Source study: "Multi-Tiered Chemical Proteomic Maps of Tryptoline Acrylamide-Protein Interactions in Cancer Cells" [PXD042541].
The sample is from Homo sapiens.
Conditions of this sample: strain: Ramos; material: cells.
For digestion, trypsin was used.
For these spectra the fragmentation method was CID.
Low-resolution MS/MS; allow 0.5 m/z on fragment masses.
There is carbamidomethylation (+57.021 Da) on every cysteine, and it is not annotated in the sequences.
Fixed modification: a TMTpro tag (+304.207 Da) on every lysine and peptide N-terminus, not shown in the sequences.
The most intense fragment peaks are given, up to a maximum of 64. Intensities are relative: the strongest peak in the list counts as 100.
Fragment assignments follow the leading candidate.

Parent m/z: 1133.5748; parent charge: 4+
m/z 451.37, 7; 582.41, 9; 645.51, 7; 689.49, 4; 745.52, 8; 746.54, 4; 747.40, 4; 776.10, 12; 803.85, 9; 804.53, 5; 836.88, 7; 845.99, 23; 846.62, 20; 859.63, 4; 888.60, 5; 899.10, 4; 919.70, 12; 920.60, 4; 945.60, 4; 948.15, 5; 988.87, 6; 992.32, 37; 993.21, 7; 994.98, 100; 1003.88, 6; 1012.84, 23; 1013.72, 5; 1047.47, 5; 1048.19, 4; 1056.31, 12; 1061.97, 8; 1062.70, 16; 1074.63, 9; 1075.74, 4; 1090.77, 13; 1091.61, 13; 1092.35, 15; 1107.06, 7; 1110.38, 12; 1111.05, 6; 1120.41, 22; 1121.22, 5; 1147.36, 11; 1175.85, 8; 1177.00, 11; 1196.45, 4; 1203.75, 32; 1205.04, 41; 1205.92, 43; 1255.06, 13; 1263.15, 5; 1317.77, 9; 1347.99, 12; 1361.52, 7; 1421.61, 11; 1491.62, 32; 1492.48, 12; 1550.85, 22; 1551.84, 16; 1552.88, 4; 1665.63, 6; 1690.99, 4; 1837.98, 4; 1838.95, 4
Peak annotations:
m/z 451.37: y1
m/z 582.41: y2
m/z 745.52: y3
m/z 1550.85: y10
m/z 776.10: y10^2+
m/z 992.32: y11^2+
m/z 1056.31: y12^2+
m/z 1091.61: y13^2+
m/z 1120.41: y14^2+
m/z 1177.00: y15^2+
m/z 1205.04: y16^2+
m/z 803.85: y16^3+
m/z 1255.06: y17^2+
m/z 1347.99: y18^2+
m/z 899.10: y18^3+
m/z 1421.61: y19^2+
m/z 948.15: y19^3+
m/z 1110.38: y23^3+
m/z 645.51: b3
m/z 888.60: b5
m/z 1074.63: b7
m/z 1203.75: b8
m/z 1690.99: b12
m/z 845.99: b12^2+
m/z 1837.98: b13
m/z 919.70: b13^2+
m/z 1012.84: b14^2+
m/z 1061.97: b15^2+
m/z 1090.77: b16^2+
m/z 1147.36: b17^2+
m/z 1491.62: b21^2+
m/z 746.54: y3 M+1
m/z 1075.74: b7 M+1
m/z 1838.95: b13 M+1
Hits:
* QVINEGEEPENFFWVGIGAQKPYDDDAEYMK (0.99)
Modified residues: only the fixed ones; Elemental formula: C187[13C]21H307N41[15N]6O63S; Theoretical neutral mass: 4530.2511 Da; Error: +4.2 ppm; Explained intensity: 57%; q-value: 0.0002; Protein's organism: Homo sapiens; Precursor neutral mass: 4530.270 Da; Residues whose order the peaks leave open: Q1-I3, N4-E5, G6-E7, P9-F12, P22-E28